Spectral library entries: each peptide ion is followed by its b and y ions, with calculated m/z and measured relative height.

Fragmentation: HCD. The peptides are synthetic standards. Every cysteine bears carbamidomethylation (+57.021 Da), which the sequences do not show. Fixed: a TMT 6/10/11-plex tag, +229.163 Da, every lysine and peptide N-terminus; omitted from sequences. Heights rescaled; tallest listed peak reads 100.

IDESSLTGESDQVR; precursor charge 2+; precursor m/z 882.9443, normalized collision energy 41
1422.634 -- 8.0 y13,
1363.643 -- 8.0 b11,
1307.607 -- 19.0 y12,
1178.565 -- 14.0 y11,
1161.584 -- 7.0 b9,
1091.533 -- 7.0 y10,
1032.541 -- 8.0 b8,
1004.501 -- 6.0 y9,
975.520 -- 9.0 b7,
891.417 -- 9.0 y8,
874.472 -- 19.0 b6,
790.369 -- 13.0 y7,
761.388 -- 52.0 b5,
674.356 -- 27.0 b4,
604.305 -- 26.0 y5,
587.324 -- 30.0 b3,
517.273 -- 9.0 y4,
458.281 -- 80.0 b2,
402.246 -- 100.0 y3,
343.254 -- 29.0 b1,
274.187 -- 14.0 y2,
175.119 -- 81.0 y1

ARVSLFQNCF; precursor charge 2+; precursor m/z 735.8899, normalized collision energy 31
1170.572 -- 16.0 y9,
1145.663 -- 50.0 b8,
1031.620 -- 62.0 b7,
903.561 -- 52.0 b6,
756.493 -- 29.0 b5,
653.350 -- 100.0 b9^2,
643.409 -- 12.0 b4,
573.335 -- 81.0 b8^2,
568.218 -- 4.0 y4,
556.377 -- 4.0 b3,
516.314 -- 65.0 b7^2,
457.308 -- 12.0 b2,
452.284 -- 21.0 b6^2,
440.160 -- 13.0 y3,
378.750 -- 6.0 b5^2,
326.117 -- 43.0 y2,
301.207 -- 15.0 b1,
166.086 -- 13.0 y1

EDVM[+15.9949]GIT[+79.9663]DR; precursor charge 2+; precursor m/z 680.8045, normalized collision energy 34
890.449 -- 5.0 b6,
777.365 -- 8.0 b5,
720.344 -- 10.0 b4,
573.308 -- 20.0 b3,
474.240 -- 74.0 b2,
359.213 -- 17.0 b1,
290.146 -- 46.0 y2,
175.119 -- 100.0 y1

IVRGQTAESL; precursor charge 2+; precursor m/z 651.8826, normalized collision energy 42
1084.631 -- 13.0 b8,
960.511 -- 19.0 y9,
955.589 -- 9.0 b7,
884.552 -- 9.0 b6,
861.442 -- 5.0 y8,
783.504 -- 6.0 b5,
655.445 -- 35.0 b4,
598.424 -- 8.0 b3,
586.335 -- 31.0 b9^2,
542.819 -- 100.0 b8^2,
478.298 -- 38.0 b7^2,
442.779 -- 43.0 b6^2,
442.323 -- 55.0 b2,
392.256 -- 13.0 b5^2,
348.177 -- 4.0 y3,
343.254 -- 64.0 b1,
219.134 -- 83.0 y2,
132.102 -- 66.0 y1

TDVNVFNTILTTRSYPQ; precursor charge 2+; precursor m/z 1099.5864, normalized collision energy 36
1867.955 -- 2.0 y16,
1752.928 -- 6.0 y15,
1653.859 -- 8.0 y14,
1539.817 -- 6.0 y13,
1447.799 -- 1.0 b11,
1440.748 -- 17.0 y12,
1346.752 -- 4.0 b10,
1293.680 -- 9.0 y11,
1233.668 -- 6.0 b9,
1179.637 -- 8.0 y10,
1120.584 -- 10.0 b8,
1078.589 -- 7.0 y9,
1026.552 -- 3.0 b16^2,
1019.536 -- 10.0 b7,
978.025 -- 7.0 b15^2,
965.505 -- 10.0 y8,
905.493 -- 15.0 b6,
896.494 -- 6.0 b14^2,
852.978 -- 9.0 b13^2,
852.421 -- 10.0 y7,
758.425 -- 31.0 b5,
751.373 -- 6.0 y6,
659.356 -- 55.0 b4,
650.326 -- 4.0 y5,
545.313 -- 24.0 b3,
446.245 -- 100.0 b2,
407.193 -- 3.0 y3,
331.218 -- 17.0 b1,
244.129 -- 40.0 y2,
147.076 -- 6.0 y1

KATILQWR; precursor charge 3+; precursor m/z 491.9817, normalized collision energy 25
887.510 -- 15.0 y7,
816.473 -- 11.0 y6,
715.425 -- 12.0 y5,
650.413 -- 29.0 b7^2,
602.341 -- 14.0 y4,
557.373 -- 100.0 b6^2,
493.344 -- 35.0 b5^2,
436.802 -- 28.0 b4^2,
380.260 -- 27.0 b3^2,
361.198 -- 3.0 y2,
329.736 -- 16.0 b2^2,
294.218 -- 20.0 b1^2,
175.119 -- 34.0 y1

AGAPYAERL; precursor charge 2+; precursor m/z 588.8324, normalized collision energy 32
889.462 -- 57.0 b7,
876.457 -- 32.0 y8,
819.436 -- 15.0 y7,
760.419 -- 61.0 b6,
748.399 -- 43.0 y6,
689.382 -- 87.0 b5,
523.285 -- 85.0 b8^2,
488.283 -- 12.0 y4,
429.266 -- 100.0 b3,
358.229 -- 11.0 b2,
301.207 -- 50.0 b1,
288.203 -- 66.0 y2